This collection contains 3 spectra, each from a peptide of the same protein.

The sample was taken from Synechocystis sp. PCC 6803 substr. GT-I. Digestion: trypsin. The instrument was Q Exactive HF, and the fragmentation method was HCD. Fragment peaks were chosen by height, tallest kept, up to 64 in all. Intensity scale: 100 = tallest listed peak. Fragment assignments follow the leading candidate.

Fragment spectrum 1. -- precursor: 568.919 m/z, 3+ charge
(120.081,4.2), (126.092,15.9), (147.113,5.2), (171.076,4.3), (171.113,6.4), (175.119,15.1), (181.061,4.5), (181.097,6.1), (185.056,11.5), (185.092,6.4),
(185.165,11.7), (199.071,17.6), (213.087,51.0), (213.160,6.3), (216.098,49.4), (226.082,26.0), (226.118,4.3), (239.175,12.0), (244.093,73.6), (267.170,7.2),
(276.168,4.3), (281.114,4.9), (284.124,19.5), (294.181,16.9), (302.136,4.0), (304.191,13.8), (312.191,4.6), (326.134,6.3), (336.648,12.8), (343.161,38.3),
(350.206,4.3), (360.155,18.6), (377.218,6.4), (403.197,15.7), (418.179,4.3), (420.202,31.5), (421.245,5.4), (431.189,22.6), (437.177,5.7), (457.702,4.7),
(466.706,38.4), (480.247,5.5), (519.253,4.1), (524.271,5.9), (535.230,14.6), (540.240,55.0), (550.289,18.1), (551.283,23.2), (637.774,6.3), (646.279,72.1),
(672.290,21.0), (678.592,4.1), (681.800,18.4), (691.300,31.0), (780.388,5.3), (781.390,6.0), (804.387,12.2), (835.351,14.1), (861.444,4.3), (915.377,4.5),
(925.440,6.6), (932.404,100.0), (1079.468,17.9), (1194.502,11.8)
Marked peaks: 932.404 is y8, 244.093 is b2, 646.279 is y11²⁺, 540.240 is y9²⁺, 213.087 is int PD, 216.098 is a2, 466.706 is y8²⁺, 343.161 is b3, 420.202 is y4, 691.300 is b13-H2O²⁺, 226.082 is b2-H2O, 431.189 is int APDF, 672.290 is y6, 284.124 is int APD, 360.155 is int PDF, 681.800 is y12²⁺, 1079.468 is y9, 175.119 is y1, 535.230 is y5, 835.351 is y7, 336.648 is y6²⁺, 1194.502 is y10, 171.113 is int VA, 185.092 is int PD-CO, 326.134 is b3-NH3, 457.702 is y8-H2O²⁺, 915.377 is y8-NH3, 418.179 is y7²⁺, 120.081 is F immonium
Top candidate: NEVAPDFPYHDGGMR
Reliability: 99%
Other contenders: none in contention

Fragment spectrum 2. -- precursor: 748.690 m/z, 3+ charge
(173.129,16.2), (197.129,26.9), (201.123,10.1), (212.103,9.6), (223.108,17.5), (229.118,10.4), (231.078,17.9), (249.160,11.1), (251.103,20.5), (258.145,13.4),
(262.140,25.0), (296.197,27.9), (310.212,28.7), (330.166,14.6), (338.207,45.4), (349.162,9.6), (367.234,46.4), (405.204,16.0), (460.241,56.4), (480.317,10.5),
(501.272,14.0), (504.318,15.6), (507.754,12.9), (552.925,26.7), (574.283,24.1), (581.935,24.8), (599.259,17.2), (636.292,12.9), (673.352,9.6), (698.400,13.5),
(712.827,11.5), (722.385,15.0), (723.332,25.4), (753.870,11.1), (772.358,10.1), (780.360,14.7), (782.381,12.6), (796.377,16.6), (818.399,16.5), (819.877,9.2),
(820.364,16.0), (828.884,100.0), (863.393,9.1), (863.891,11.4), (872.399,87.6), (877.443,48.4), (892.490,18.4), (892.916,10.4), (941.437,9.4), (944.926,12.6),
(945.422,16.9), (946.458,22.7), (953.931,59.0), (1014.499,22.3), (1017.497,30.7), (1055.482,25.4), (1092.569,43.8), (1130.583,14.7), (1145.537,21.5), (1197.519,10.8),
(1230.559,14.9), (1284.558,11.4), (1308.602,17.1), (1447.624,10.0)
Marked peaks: 828.884 is y14²⁺, 872.399 is y15²⁺, 953.931 is y16²⁺, 460.241 is y4, 877.443 is y8, 338.207 is b3, 310.212 is a3, 197.129 is a2, 723.332 is y12²⁺, 262.140 is y2, 574.283 is y5, 1014.499 is y9, 1145.537 is y10, 251.103 is int YS, 223.108 is int YS-CO, 1308.602 is y11, 945.422 is y16-NH3²⁺, 820.364 is y14-NH3²⁺, 1230.559 is b10, 780.360 is y13²⁺, 501.272 is b4, 636.292 is y16³⁺, 507.754 is y9²⁺, 944.926 is y16-H2O²⁺, 712.827 is b12²⁺, 863.891 is y15-NH3²⁺, 892.916 is b15²⁺, 212.103 is int PN, 673.352 is y6, 349.162 is int PNH, 941.437 is b16²⁺, 819.877 is y14-H2O²⁺, 863.393 is y15-H2O²⁺
Top candidate: [-17.0265]-QLIYSPNHYMHGFVNPTDK
Reliability: 99%
Other contenders: none in contention

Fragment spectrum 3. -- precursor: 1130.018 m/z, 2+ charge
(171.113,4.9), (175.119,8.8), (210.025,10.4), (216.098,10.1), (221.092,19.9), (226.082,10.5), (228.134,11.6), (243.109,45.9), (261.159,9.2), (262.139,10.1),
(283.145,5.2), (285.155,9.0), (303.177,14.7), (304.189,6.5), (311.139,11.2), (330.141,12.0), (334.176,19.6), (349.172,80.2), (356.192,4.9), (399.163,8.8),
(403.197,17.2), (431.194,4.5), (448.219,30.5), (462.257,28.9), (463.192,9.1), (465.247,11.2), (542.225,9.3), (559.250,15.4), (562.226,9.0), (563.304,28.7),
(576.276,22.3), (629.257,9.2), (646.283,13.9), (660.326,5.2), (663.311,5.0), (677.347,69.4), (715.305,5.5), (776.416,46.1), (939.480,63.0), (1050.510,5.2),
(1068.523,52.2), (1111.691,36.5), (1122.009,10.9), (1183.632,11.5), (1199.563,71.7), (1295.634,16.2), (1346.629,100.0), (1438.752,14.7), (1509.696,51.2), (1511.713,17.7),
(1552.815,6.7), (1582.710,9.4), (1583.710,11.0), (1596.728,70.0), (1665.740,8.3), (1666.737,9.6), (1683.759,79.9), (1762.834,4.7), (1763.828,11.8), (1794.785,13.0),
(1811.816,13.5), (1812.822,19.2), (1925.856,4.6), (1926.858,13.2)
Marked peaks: 1346.629 is y11, 349.172 is y3, 1683.759 is y14, 1199.563 is y10, 1596.728 is y13, 677.347 is y6, 939.480 is y8, 1068.523 is y9, 1509.696 is y12, 776.416 is y7, 243.109 is int NQ, 448.219 is b4, 462.257 is y4, 563.304 is y5, 576.276 is b5, 221.092 is b2, 334.176 is b3, 1812.822 is y15+i, 559.250 is b5-NH3, 646.283 is b6-NH3, 1811.816 is y15, 1794.785 is y15-NH3, 330.141 is int NQS, 228.134 is int IN, 311.139 is int YF, 216.098 is int QS, 262.139 is y2, 1666.737 is y14-NH3, 285.155 is int GIN, 1665.740 is y14-H2O, 283.145 is int YF-CO, 1050.510 is y9-H2O, 660.326 is y6-NH3, 663.311 is b6, 171.113 is int GI, 356.192 is int INQ, 1925.856 is y16, 431.194 is b4-NH3
Top candidate: YGINQSSYFMEYVNTISDK
Reliability: 99%
Other contenders: none in contention

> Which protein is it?
Sll1785 protein (sll1785, P73600).

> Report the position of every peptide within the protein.
QLIYSPNHYMHGFVNPTDK (139-157), NEVAPDFPYHDGGMR (168-182), YGINQSSYFMEYVNTISDK (216-234).

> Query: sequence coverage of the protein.
A total of 53 of 268 residues (20%).